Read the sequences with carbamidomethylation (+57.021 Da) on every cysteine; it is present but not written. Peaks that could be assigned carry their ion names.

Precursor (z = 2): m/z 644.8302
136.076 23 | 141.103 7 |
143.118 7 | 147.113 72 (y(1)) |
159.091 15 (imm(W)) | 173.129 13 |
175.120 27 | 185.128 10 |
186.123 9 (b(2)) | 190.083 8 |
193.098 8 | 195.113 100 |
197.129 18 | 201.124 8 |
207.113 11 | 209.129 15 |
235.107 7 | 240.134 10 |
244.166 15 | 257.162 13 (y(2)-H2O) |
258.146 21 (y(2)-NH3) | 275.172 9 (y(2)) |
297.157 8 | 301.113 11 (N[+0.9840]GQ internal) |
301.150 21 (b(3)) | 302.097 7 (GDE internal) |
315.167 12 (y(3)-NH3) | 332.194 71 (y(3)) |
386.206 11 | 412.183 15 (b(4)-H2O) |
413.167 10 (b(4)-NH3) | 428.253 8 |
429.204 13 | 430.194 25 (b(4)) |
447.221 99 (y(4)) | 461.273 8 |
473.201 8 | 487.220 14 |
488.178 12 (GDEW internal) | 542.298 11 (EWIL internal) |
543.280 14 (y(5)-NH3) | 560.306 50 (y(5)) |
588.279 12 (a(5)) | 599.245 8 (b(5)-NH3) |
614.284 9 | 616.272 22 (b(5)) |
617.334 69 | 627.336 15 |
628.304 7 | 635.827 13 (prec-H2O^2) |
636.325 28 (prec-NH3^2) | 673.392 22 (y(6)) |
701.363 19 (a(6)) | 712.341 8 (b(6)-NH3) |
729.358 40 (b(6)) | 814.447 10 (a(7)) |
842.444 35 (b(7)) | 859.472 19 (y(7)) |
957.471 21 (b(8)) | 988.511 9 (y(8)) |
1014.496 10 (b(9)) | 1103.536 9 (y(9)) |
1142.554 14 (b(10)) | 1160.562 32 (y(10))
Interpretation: KGDEWILN[+0.9840]GQK
Match probability: 99%
Mods: deamidation on N8; Molecular formula: C57H89N15O19; Monoisotopic mass: 1287.6459 Da; Matched intensity: 64%; Bonds covered: 10 of 10; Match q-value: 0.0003; Stretches of unproven order: none

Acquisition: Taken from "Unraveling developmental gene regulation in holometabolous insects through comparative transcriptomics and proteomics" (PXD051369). Derived from Bombyx mori. Conditions of this sample: material: whole animal; time: pupa, day 3 post-pupation; stage: pupa. Proteolytic enzyme: trypsin. Instrument: Orbitrap Exploris 480, HCD.